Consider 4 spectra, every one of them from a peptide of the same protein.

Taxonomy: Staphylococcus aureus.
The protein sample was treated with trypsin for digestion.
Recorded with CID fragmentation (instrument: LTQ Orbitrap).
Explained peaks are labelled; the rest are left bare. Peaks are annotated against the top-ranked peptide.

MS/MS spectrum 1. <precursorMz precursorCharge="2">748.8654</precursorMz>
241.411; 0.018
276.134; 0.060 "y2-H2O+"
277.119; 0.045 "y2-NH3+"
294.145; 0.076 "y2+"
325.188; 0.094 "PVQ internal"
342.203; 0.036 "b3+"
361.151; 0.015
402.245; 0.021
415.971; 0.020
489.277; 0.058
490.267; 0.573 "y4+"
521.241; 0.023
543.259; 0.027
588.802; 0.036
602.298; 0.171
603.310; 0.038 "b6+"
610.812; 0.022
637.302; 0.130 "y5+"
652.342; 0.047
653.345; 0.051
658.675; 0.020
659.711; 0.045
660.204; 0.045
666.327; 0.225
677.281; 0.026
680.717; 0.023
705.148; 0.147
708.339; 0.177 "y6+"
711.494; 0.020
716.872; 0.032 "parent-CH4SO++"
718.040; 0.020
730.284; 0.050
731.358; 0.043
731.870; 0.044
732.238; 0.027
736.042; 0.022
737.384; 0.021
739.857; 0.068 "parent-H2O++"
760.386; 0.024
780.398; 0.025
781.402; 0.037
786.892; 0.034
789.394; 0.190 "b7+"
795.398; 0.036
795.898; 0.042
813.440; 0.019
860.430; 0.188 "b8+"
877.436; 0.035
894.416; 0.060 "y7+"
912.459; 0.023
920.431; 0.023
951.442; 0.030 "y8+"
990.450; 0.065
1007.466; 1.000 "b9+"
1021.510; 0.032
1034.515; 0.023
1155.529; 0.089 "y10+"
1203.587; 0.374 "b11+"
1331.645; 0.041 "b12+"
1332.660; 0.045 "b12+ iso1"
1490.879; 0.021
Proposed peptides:
#1 IVEFGGWAM[Oxidation]PVQF, probability 99%

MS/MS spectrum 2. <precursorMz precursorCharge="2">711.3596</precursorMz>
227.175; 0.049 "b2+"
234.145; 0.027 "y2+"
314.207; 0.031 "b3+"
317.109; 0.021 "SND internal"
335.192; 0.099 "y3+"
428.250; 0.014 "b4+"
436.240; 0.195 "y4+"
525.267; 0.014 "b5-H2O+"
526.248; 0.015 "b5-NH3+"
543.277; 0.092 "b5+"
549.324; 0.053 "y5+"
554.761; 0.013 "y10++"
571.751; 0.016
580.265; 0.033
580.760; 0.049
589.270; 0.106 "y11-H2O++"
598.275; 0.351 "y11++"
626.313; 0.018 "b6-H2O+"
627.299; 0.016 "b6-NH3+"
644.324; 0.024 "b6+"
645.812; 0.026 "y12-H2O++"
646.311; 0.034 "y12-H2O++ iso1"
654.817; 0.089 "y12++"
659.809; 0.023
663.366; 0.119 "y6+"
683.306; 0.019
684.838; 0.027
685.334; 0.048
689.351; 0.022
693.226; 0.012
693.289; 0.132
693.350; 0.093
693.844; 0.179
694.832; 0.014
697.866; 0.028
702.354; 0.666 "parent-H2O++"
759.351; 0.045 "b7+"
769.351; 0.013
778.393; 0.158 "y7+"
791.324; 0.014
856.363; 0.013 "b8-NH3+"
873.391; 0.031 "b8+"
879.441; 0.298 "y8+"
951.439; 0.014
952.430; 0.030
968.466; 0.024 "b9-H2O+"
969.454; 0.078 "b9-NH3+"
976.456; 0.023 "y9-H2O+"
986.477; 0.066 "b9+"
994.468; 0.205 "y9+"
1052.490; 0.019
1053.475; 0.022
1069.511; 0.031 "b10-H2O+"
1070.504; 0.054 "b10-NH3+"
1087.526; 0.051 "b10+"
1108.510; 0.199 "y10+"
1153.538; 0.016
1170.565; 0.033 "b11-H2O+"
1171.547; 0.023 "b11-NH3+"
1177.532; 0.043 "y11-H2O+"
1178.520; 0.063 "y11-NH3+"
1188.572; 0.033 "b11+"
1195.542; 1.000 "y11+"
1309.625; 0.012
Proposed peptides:
#1 LLSNDTDNLTTSK, probability 99%

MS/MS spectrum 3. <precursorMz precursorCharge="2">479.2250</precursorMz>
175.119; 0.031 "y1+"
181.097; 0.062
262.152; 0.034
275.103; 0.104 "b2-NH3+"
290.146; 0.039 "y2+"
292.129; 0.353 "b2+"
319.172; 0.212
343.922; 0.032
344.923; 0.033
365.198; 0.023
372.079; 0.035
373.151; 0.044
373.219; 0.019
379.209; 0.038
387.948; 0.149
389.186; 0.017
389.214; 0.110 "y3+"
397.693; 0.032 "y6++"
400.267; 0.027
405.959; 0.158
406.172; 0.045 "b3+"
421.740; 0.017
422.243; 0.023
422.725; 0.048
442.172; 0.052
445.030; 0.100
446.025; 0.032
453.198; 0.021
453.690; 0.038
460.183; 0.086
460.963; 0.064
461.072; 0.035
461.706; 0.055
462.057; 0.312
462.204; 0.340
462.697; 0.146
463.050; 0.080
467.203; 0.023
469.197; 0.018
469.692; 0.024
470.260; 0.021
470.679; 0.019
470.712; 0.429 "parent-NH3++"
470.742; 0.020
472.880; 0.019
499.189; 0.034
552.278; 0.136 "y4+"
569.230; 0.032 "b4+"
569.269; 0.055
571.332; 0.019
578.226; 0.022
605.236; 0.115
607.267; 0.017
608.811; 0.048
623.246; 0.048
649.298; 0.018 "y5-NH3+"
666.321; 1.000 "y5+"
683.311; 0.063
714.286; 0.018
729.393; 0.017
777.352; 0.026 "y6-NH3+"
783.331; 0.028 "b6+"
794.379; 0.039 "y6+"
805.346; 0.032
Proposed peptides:
#1 YQNYVDR, probability 99%

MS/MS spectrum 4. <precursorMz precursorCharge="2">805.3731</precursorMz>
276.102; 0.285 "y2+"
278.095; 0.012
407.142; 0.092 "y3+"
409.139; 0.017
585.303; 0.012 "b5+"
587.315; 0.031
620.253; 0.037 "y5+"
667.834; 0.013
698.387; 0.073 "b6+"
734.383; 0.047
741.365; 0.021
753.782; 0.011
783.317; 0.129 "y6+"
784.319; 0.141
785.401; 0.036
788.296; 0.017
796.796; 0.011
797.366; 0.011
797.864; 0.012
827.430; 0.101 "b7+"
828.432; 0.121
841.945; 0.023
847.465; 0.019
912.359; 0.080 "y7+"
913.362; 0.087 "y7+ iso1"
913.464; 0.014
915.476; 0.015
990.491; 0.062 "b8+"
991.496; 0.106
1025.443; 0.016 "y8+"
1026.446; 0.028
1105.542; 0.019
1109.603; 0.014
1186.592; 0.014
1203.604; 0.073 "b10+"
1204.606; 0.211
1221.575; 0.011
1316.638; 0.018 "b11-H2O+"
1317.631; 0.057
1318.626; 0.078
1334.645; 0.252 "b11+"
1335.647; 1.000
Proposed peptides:
#1 IWDGLLEYNVMPC[Carbamidomethyl], probability 99%

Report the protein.
Aminomethyltransferase (gcvT, P64224).

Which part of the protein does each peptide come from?
YQNYVDR (11-17), IVEFGGWAMPVQF (21-33), LLSNDTDNLTTSK (72-84), IWDGLLEYNVMPC (211-223).

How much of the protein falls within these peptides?
13% of the sequence (46 out of 363 residues).